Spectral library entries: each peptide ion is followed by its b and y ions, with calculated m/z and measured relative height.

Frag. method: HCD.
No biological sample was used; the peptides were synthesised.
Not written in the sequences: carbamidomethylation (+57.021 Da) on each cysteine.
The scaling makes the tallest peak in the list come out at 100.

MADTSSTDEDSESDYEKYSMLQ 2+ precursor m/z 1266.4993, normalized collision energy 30
147.076 | 98 "y1"
203.085 | 34 "b2"
260.160 | 100 "y2"
318.112 | 65 "b3"
391.201 | 10 "y3"
419.159 | 53 "b4"
478.233 | 9 "y4"
506.192 | 32 "b5"
593.224 | 11 "b6"
694.271 | 8 "b7"
769.391 | 75 "y6"
809.298 | 19 "b8"
898.434 | 19 "y7"
938.341 | 8 "b9"
1053.368 | 17 "b10"
1061.497 | 32 "y8"
1176.524 | 11 "y9"
1263.556 | 29 "y10"
1392.599 | 8 "y11"
1479.631 | 21 "y12"
1594.658 | 13 "y13"
1723.700 | 11 "y14"
1838.727 | 16 "y15"

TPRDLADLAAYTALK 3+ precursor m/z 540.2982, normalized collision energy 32
147.113 | 6 "y1"
199.108 | 1 "b2"
235.622 | 2 "b4++"
260.197 | 8 "y2"
292.164 | 2 "b5++"
298.176 | 2 "y5++"
327.682 | 3 "b6++"
331.234 | 9 "y3"
333.695 | 1 "y6++"
355.209 | 1 "b3"
369.213 | 1 "y7++"
385.196 | 20 "b7++"
425.755 | 1 "y8++"
432.282 | 15 "y4"
441.738 | 9 "b8++"
470.236 | 4 "b4"
477.256 | 3 "b9++"
483.269 | 1 "y9++"
512.775 | 1 "b10++"
583.320 | 9 "b5"
595.345 | 34 "y5"
654.357 | 12 "b6"
666.382 | 61 "y6"
737.419 | 51 "y7"
759.420 | 1 "y14++"
769.384 | 100 "b7"
850.503 | 5 "y8"
882.468 | 23 "b8"
953.505 | 7 "b9"
965.530 | 5 "y9"
1024.542 | 3 "b10"

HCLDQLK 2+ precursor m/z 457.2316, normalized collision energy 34
147.113 | 98 "y1"
260.197 | 30 "y2"
263.608 | 12 "b4++"
298.097 | 76 "b2"
388.255 | 14 "y3"
411.181 | 29 "b3"
526.208 | 84 "b4"
616.366 | 38 "y5"
654.266 | 100 "b5"
767.350 | 20 "b6"
776.397 | 90 "y6"

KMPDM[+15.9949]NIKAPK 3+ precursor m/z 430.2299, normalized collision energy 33
147.113 | 35 "y1"
244.166 | 100 "y2"
260.143 | 14 "b2"
315.203 | 35 "y3"
409.234 | 12 "y7++"
443.298 | 25 "y4"
466.747 | 8 "y8++"
472.222 | 9 "b4"
515.273 | 56 "y9++"
523.262 | 14 "b9++"
556.382 | 9 "y5"
580.794 | 5 "y10++"
670.425 | 11 "y6"
733.301 | 4 "b6"
817.460 | 7 "y7"
846.385 | 6 "b7"
932.487 | 17 "y8"
1029.540 | 3 "y9"

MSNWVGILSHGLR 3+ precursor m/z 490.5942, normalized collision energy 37
175.119 | 13 "y1"
219.080 | 11 "b2"
241.645 | 12 "y4++"
285.161 | 9 "y5++"
288.203 | 2 "y2"
333.123 | 7 "b3"
341.703 | 14 "y6++"
345.224 | 23 "y3"
398.245 | 3 "y7++"
426.756 | 16 "y8++"
476.290 | 7 "y9++"
482.283 | 23 "y4"
519.202 | 2 "b4"
569.315 | 56 "y5"
675.292 | 1 "b6"
682.399 | 54 "y6"
795.484 | 10 "y7"
852.505 | 100 "y8"
951.573 | 34 "y9"
1137.653 | 3 "y10"

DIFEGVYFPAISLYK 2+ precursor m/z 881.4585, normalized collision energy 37
147.113 | 17 "y1"
229.118 | 100 "b2"
310.176 | 43 "y2"
376.187 | 20 "b3"
396.237 | 2 "y7++"
423.260 | 18 "y3"
505.229 | 5 "b4"
510.292 | 69 "y4"
562.251 | 13 "b5"
623.376 | 21 "y5"
661.319 | 8 "b6"
694.413 | 5 "y6"
791.466 | 75 "y7"
824.383 | 1 "b7"
938.535 | 21 "y8"
1101.598 | 20 "y9"
1200.666 | 2 "y10"
1257.688 | 8 "y11"
1386.730 | 3 "y12"
1533.799 | 1 "y13"

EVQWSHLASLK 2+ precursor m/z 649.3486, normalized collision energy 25
147.113 | 30 "y1"
229.118 | 19 "b2"
260.197 | 12 "y2"
347.229 | 24 "y3"
357.177 | 40 "b3"
418.266 | 20 "y4"
471.264 | 13 "y8++"
531.350 | 17 "y5"
535.293 | 79 "y9++"
543.256 | 4 "b4"
584.827 | 17 "y10++"
668.409 | 27 "y6"
755.441 | 68 "y7"
767.347 | 4 "b6"
880.431 | 6 "b7"
941.520 | 100 "y8"
951.468 | 13 "b8"
1038.500 | 5 "b9"
1069.579 | 37 "y9"
1151.584 | 12 "b10"

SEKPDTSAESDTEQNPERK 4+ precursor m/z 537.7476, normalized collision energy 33
147.113 | 8 "y1"
217.082 | 3 "b2"
265.158 | 22 "y4++"
303.214 | 17 "y2"
322.180 | 9 "y5++"
386.209 | 23 "y6++"
408.690 | 3 "b8++"
432.257 | 5 "y3"
450.730 | 10 "y7++"
473.212 | 6 "b9++"
501.254 | 47 "y8++"
529.309 | 100 "y4"
558.768 | 10 "y9++"
574.241 | 11 "b11++"
602.284 | 40 "y10++"
624.765 | 8 "b12++"
643.352 | 53 "y5"
658.304 | 7 "b6"
666.805 | 19 "y11++"
689.286 | 9 "b13++"
702.323 | 17 "y12++"
745.840 | 6 "y13++"
771.411 | 31 "y6"
796.363 | 5 "y14++"
900.453 | 8 "y7"
945.416 | 5 "b9"

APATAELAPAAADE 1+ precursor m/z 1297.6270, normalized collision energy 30
169.097 | 15 "b2"
240.134 | 21 "b3"
341.182 | 17 "b4"
412.219 | 13 "b5"
541.262 | 29 "b6"
573.251 | 100 "y6"
644.289 | 34 "y7"
654.346 | 81 "b7"
725.383 | 64 "b8"

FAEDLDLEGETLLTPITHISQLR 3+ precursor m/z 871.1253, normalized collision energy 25
175.119 | 5 "y1"
219.113 | 76 "b2"
288.203 | 1 "y2"
348.155 | 28 "b3"
377.222 | 2 "y6++"
427.746 | 3 "y7++"
463.182 | 38 "b4"
503.294 | 9 "y4"
532.814 | 40 "y9++"
576.266 | 28 "b5"
583.338 | 31 "y10++"
616.378 | 5 "y5"
639.880 | 17 "y11++"
691.293 | 29 "b6"
696.422 | 11 "y12++"
746.946 | 26 "y13++"
753.437 | 7 "y6"
804.377 | 16 "b7"
811.467 | 10 "y14++"
839.978 | 100 "y15++"
854.484 | 8 "y7"
904.499 | 79 "y16++"
933.420 | 14 "b8"
961.041 | 45 "y17++"
967.568 | 2 "y8"
990.441 | 2 "b9"
1018.555 | 89 "y18++"
1064.621 | 49 "y9"
1075.097 | 27 "y19++"
1119.484 | 3 "b10"
1132.610 | 36 "y20++"
1165.669 | 20 "y10"
1197.132 | 36 "y21++"
1220.532 | 3 "b11"
1232.650 | 9 "y22++"
1278.753 | 8 "y11"
1333.616 | 2 "b12"
1391.837 | 3 "y12"